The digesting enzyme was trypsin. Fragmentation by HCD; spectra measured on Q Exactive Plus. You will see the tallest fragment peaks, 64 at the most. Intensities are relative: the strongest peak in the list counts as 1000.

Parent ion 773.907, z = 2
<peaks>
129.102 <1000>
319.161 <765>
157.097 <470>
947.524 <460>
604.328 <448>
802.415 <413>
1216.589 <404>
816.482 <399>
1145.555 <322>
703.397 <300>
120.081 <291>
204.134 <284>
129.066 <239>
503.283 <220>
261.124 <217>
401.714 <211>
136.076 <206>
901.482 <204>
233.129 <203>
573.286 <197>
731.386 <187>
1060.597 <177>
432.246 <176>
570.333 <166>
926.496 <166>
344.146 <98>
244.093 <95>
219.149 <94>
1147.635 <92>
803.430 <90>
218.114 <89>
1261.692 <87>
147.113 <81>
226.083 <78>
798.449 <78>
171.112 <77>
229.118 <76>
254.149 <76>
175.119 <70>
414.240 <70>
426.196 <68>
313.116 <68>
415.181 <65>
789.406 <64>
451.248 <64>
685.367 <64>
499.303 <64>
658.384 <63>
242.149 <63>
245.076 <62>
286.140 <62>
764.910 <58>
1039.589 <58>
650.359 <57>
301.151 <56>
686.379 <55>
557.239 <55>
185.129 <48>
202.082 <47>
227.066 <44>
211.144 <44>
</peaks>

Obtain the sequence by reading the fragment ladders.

The precursor is at m/z 773.907, its charge is 2+, and its neutral mass is 1545.799 Da.

y series, read from the C-terminus, starting from water plus a proton (19.018):
y1 147.113: +128.095 = K
y2 204.134: +57.021 = G
y3 319.161: +115.027 = tentatively D
y4 432.246: +113.085 = L/I
y5 503.283: +71.037 = A
y6 604.328: +101.045 = T
y7 703.397: +99.069 = V
y8 816.482: +113.085 = L/I
y9 947.524: +131.042 = M
y10 1060.597: +113.073 = L/I
y11 1147.635: +87.038 = S
y12 1261.692: +114.057 = N
Mass difference, last y ion to MH+: 285.11 = a gap, not read here

b series, N-terminal end first, starting from the mass of a proton (1.007):
b? 157.097: +156.090 = perhaps R, or G + V (order unknown)
b? 286.140: +129.043 = E

Sequence with mass gaps: (156.090 Da)ENSLMLVTAL(115.027 Da)GK. L is written for L/I.

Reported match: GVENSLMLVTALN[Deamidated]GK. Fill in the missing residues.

- GV: calculated 156.090, observed 156.090
- N[Deamidated]: calculated 115.027, observed 115.027
Whole peptide: calculated 1545.807 Da, measured 1545.799.

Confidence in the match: strong
Assigned peaks:
  147.113 y1
  204.134 y2
  319.161 y3
  432.246 y4
  503.283 y5
  604.328 y6
  703.397 y7
  816.482 y8
  947.524 y9
  1060.597 y10
  1147.635 y11
  1261.692 y12
  157.097 b2
  286.140 b3
  301.151 y3-18
  686.379 y7-17
  129.102 a2
  764.910 precursor-18^2
  185.129 int AL
  202.082 int NS
  226.083 int EN-18
  229.118 int VE
  244.093 int EN